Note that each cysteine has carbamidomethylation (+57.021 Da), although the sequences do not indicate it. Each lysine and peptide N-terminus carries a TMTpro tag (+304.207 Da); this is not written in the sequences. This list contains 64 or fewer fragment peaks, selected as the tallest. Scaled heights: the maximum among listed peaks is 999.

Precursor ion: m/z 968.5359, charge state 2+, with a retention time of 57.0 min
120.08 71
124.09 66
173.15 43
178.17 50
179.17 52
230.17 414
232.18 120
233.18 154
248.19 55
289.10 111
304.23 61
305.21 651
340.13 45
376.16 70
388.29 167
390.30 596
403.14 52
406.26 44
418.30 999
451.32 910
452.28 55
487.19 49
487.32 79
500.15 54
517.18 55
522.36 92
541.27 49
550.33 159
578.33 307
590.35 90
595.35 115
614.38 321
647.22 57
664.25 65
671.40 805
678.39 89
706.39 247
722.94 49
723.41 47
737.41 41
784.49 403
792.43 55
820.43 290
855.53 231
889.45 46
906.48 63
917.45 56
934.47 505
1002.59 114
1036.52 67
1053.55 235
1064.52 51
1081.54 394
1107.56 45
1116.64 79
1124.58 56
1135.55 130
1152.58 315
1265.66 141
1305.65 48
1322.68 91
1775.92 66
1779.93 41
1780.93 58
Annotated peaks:
  120.08 imm F
  289.10 int. CQ
  305.21 whole tag
  376.16 int. NNF
  390.30 a1
  403.14 int. CQN
  418.30 b1
  451.32 y1
  517.18 int. CQNN
  550.33 a2
  578.33 b2
  614.38 y2
  671.40 y3
  678.39 a3
  706.39 b3
  784.49 y4
  792.43 a4
  820.43 b4
  855.53 y5
  906.48 a5
  917.45 b5-17
  934.47 b5
  1002.59 y6
  1053.55 a6
  1064.52 b6-17
  1081.54 b6
  1116.64 y7
  1124.58 a7
  1135.55 b7-17
  1152.58 b7
  1265.66 b8
  1305.65 b9-17
  1322.68 b9
Leading candidate: LCQNNFALGYK
Posterior probability: 99%
Alternative assignments: none found
Mods: only the fixed ones
Matched intensity: 78%
From protein: Non-selective voltage-gated ion channel VDAC3 (Vdac3, Q9R1Z0)
Residues: 164-174
Protein's organism: Rattus norvegicus
Measured neutral mass: 1935.057 Da

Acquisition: Taxon: Rattus norvegicus. Protein cleavage by trypsin. Fragmentation was carried out by HCD, with Orbitrap Fusion as the instrument.